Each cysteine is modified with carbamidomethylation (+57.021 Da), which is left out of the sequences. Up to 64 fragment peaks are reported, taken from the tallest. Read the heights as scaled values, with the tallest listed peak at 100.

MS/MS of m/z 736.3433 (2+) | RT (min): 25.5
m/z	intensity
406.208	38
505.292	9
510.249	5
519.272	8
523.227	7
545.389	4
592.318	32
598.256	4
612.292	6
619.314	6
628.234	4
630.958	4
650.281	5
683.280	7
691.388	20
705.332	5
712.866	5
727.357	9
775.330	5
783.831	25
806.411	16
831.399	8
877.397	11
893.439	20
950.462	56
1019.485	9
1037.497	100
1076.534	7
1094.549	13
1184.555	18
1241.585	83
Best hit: TEGFSGSDVSVCVK [0.99]
Formula: C61H98N16O24S; Monoisotopic mass: 1470.6661 Da; Precursor mass error: +4.1 ppm; Matched intensity: 73%; Backbone bonds with an ion: 9 of 13; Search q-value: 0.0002; From protein: Protein SUPPRESSOR OF K(+) TRANSPORT GROWTH DEFECT 1 (SKD1, Q9ZNT0); Neutral mass: 1470.672 Da; Stretches of unproven order: T1-E2, S10-V11, C12-K14
Peak annotations: y3 = 406.208, y10-H2O^2 = 510.249, y5 = 592.318, y12-H2O^2 = 612.292, y6 = 691.388, y7 = 806.411, y8 = 893.439, y9 = 950.462, y10-H2O = 1019.485, y10 = 1037.497, y11 = 1184.555, y12 = 1241.585

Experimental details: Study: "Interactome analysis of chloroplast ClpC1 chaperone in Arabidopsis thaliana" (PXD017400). Taxonomy: Arabidopsis thaliana. Sample conditions: material: rosette leaf, StrepTactin affinity eluate. Proteolysis was carried out with trypsin. Run on Q Exactive.